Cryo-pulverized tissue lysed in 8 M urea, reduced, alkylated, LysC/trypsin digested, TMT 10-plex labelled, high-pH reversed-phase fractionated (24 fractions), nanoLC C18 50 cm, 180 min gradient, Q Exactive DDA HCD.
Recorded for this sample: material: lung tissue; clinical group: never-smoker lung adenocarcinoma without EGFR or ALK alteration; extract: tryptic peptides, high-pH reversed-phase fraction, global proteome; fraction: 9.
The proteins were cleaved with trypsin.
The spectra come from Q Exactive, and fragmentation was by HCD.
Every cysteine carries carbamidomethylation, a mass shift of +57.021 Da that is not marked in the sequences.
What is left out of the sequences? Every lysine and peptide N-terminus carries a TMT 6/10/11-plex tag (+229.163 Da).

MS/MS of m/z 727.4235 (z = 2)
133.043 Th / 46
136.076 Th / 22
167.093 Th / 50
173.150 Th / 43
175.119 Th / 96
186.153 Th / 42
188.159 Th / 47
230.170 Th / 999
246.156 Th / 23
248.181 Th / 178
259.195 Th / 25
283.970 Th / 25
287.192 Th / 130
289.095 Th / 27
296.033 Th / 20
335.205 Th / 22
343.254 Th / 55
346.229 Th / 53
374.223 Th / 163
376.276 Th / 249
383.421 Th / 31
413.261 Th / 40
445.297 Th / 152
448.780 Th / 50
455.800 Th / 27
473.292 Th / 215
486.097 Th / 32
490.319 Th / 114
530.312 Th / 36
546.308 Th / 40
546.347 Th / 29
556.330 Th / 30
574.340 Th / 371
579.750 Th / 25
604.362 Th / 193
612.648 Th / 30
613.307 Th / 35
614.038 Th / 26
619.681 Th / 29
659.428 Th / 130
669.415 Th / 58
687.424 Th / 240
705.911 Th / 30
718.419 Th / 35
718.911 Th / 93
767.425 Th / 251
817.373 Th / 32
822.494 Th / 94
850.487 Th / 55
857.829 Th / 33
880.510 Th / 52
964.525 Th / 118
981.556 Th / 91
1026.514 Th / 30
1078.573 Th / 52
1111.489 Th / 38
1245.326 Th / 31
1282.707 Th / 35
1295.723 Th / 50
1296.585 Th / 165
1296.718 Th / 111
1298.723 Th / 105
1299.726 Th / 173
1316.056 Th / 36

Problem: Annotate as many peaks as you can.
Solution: [(376.276, "y1"), (490.319, "y2"), (604.362, "y3"), (767.425, "y4"), (880.510, "y5"), (981.556, "y6"), (287.192, "b1"), (374.223, "b2"), (473.292, "b3"), (574.340, "b4"), (687.424, "b5"), (850.487, "b6"), (964.525, "b7"), (1078.573, "b8"), (556.330, "b4-H2O"), (669.415, "b5-H2O"), (259.195, "a1"), (346.229, "a2"), (445.297, "a3"), (546.347, "a4"), (659.428, "a5"), (822.494, "a6"), (718.419, "precursor-H2O 2+"), (718.911, "precursor-NH3 2+"), (136.076, "imm Y"), (230.170, "cleaved tag")]

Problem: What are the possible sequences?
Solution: GSVTIYNNK (high, 99%)